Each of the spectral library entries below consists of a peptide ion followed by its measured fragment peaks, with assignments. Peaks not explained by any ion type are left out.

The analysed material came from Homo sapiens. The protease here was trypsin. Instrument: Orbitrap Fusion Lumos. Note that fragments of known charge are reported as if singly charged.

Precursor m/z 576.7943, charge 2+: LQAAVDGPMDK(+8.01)
225.124 101 b2-NH3+
242.150 293 b2+
313.188 85 b3+
498.249 25 y4+
555.270 202 y5+
670.297 170 y6+
769.365 142 y7+
840.402 239 y8+
893.423 29 y9-H2O+
911.438 999 y9+
1021.487 97 y10-H2O+
1022.472 110 y10-NH3+
1039.497 28 y10+
Reliability: confident

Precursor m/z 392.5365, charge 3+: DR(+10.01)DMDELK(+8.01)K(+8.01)
137.117 820 y1-H2O+
155.127 233 y1+
282.144 142 b2+
291.237 262 y2+
397.172 835 b3+
404.321 210 y3+
515.353 453 y4-H2O+
528.212 416 b4+
533.364 191 y4+
643.239 999 b5+
648.391 267 y5+
772.281 368 b6+
1175.596 541 parent+
Reliability: confident

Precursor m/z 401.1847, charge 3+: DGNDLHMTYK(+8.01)
110.071 280 imm. H
136.076 518 imm. Y
137.116 346 y1-H2O+
145.061 205 a2+
155.127 348 y1+
318.190 221 y2+
419.238 171 y3+
543.762 163 y9++
550.279 506 y4+
687.338 999 y5+
915.449 415 y7+
1012.467 246 y8-NH3+
Reliability: confident

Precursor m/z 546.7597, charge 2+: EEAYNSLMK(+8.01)
136.076 610 imm. Y
137.117 117 y1-H2O+
155.127 292 y1+
231.098 218 a2+
241.082 256 b2-H2O+
259.093 112 b2+
286.168 202 y2+
312.119 80 b3-H2O+
417.718 73 y7++
486.285 272 y4+
600.327 828 y5+
746.364 99 y6-NH3+
763.391 605 y6+
834.428 999 y7+
Reliability: confident